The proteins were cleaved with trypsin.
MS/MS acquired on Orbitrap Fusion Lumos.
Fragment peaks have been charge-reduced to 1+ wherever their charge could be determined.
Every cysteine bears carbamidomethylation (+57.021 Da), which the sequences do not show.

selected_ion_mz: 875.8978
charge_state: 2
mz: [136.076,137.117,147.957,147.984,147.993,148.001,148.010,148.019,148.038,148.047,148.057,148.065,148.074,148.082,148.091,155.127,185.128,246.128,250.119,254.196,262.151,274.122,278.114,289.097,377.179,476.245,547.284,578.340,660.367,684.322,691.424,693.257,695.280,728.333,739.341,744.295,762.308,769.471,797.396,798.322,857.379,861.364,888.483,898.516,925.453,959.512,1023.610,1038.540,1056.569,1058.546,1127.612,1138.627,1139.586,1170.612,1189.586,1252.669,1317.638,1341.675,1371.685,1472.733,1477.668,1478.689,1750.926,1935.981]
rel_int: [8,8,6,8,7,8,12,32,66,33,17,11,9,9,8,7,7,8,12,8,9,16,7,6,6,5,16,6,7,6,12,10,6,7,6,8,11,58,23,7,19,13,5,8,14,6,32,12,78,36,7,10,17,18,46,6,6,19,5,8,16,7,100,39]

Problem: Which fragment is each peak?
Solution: y1 +K(+8) (155.13), y2 +V (254.20), y7 (769.47), y8 +E (898.52), y9 +C (1058.55), y10 +M (1189.59), y11 +Q (1317.64), y12 +C (1477.67), y12^2+ (739.34), b2 +LC (274.12), b5 +CQM (693.26), y1-H2O (137.12), a2 (246.13)

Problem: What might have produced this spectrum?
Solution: LCCQMCEPGTFLVK(+8) (near certain, 99%)

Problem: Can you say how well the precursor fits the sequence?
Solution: The error is +0.5 ppm, given a calculated m/z of 875.8974.